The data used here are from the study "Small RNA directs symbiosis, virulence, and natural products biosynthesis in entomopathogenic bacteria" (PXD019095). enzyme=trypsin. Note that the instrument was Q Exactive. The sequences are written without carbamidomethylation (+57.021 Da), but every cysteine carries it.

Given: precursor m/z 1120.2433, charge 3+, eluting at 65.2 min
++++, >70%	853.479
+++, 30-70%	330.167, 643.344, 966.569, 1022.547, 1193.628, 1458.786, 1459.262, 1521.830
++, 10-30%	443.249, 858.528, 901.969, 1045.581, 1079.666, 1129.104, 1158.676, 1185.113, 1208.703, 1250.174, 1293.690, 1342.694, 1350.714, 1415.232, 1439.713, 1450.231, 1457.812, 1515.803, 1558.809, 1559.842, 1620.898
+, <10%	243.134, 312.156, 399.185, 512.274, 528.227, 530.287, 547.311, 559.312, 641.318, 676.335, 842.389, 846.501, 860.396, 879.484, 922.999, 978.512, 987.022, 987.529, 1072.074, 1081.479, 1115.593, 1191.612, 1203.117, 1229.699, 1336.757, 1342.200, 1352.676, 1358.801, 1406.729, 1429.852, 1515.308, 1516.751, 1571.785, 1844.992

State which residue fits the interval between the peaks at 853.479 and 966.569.
The residue mass of leucine or isoleucine (L/I) is 113.084, which matches the gap of 113.090.

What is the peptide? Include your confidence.
* SIELSENSIENVAQSHVGQQEILPLPELER - near certain, 99%

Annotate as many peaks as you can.
internal-IE 243.134; b3-H2O 312.156; b3 330.167; b4 443.249; b5-H2O 512.274; b5 530.287; b6-H2O 641.318; y5 643.344; b8-H2O 842.389; y7 853.479; b8 860.396; y15^2 879.484; y16^2 922.999; y8 966.569; y17-NH3^2 978.512; y17^2 987.022; y17^2 13C 987.529; y18^2 1022.547; y19^2 1072.074; y9 1079.666; y20^2 1129.104; y21-NH3^2 1185.113; y21^2 1193.628; y10 1208.703; y22^2 1250.174; y23^2 1293.690; y11 1336.757; y24-NH3^2 1342.200; y24-NH3^2 13C 1342.694; y24^2 1350.714; y25-NH3^2 1406.729; y25^2 1415.232; y26-NH3^2 1450.231; y27^2 1515.308; y27^2 13C 1515.803; y13 1521.830; y14 1620.898; y16 1844.992

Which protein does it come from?
Penicillin-binding protein 1A (mrcA, A0A6L9JLH1), residues 627 to 656.

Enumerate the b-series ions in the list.
b3, b4, b5 and b8.